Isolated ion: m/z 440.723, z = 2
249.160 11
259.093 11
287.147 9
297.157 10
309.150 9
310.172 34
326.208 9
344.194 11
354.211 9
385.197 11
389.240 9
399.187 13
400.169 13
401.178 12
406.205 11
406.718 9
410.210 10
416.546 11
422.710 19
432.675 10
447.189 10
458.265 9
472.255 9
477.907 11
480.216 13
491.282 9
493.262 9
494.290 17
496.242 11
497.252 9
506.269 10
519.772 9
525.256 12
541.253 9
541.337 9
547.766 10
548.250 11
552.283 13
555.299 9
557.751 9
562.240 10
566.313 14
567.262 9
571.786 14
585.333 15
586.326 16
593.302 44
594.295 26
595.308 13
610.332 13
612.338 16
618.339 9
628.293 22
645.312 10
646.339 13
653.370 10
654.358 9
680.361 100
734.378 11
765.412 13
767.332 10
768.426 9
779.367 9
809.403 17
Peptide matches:
* AEADALYK: confident
Modified residues: none; Backbone bonds with an ion: 4 of 7
What each peak is:
249.160 11 ?
259.093 11 ?
287.147 9 ?
297.157 10 ?
309.150 9 ?
310.172 34 y2+
326.208 9 ?
344.194 11 ?
354.211 9 ?
385.197 11 ?
389.240 9 ?
399.187 13 ?
400.169 13 ?
401.178 12 ?
406.205 11 ?
406.718 9 ?
410.210 10 ?
416.546 11 ?
422.710 19 ?
432.675 10 ?
447.189 10 ?
458.265 9 ?
472.255 9 ?
477.907 11 ?
480.216 13 ?
491.282 9 ?
493.262 9 ?
494.290 17 y4+
496.242 11 ?
497.252 9 ?
506.269 10 ?
519.772 9 ?
525.256 12 ?
541.253 9 ?
541.337 9 ?
547.766 10 ?
548.250 11 ?
552.283 13 ?
555.299 9 ?
557.751 9 ?
562.240 10 ?
566.313 14 ?
567.262 9 ?
571.786 14 ?
585.333 15 ?
586.326 16 ?
593.302 44 ?
594.295 26 ?
595.308 13 ?
610.332 13 ?
612.338 16 ?
618.339 9 ?
628.293 22 ?
645.312 10 ?
646.339 13 ?
653.370 10 ?
654.358 9 ?
680.361 100 y6+
734.378 11 ?
765.412 13 ?
767.332 10 ?
768.426 9 ?
779.367 9 ?
809.403 17 y7+

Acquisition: Sample species: Phocaeicola dorei CL02T00C15. Biofilms in SAB+ medium under anaerobic conditions; tryptic digestion; label-free nanoLC (C18 PepSep) coupled to timsTOF Pro in DDA-PASEF mode. Conditions of this sample: strain: CL02T00C15; medium: SAB+ broth. Proteolytic enzyme: trypsin. The measurements were made on timsTOF Pro.